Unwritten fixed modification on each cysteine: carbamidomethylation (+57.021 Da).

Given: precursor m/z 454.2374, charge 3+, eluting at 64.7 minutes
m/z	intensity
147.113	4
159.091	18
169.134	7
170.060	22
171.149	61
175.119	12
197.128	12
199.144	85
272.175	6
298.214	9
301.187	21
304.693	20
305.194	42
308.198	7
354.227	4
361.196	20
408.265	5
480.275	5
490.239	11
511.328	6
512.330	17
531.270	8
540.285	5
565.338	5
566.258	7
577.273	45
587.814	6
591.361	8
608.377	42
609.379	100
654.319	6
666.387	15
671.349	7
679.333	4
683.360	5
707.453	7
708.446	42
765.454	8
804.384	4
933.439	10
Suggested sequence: WIKENISEWR (prob. 0.99)
Modifications: none
Chemical formula: C63H93N17O17
Calculated mass: 1359.6935 Da
Mass error: -2.3 ppm
Intensity explained: 21%
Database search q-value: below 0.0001
Annotated peaks:
147.113	4	none
159.091	18	imm(W)
169.134	7	none
170.060	22	none
171.149	61	none
175.119	12	y1
197.128	12	none
199.144	85	none
272.175	6	a2
298.214	9	none
301.187	21	none
304.693	20	none
305.194	42	none
308.198	7	none
354.227	4	none
361.196	20	y2
408.265	5	none
480.275	5	none
490.239	11	y3
511.328	6	none
512.330	17	none
531.270	8	y8++
540.285	5	b4-NH3
565.338	5	none
566.258	7	none
577.273	45	y4
587.814	6	y9++
591.361	8	none
608.377	42	none
609.379	100	none
654.319	6	b5-NH3
666.387	15	none
671.349	7	b5
679.333	4	none
683.360	5	none
707.453	7	none
708.446	42	none
765.454	8	none
804.384	4	none
933.439	10	y7

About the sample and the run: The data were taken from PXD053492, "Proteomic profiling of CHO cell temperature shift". Taxonomy: Cricetulus griseus. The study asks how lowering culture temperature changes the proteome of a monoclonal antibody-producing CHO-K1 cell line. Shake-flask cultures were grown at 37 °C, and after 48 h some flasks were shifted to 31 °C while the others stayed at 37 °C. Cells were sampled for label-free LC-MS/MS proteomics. The sample: strain: CHO-K1 (monoclonal antibody producing); material: cells; medium: SFM-II; treatment: 37 °C (no shift). The proteins were cleaved with trypsin. MS/MS on Orbitrap Eclipse, fragmentation by HCD.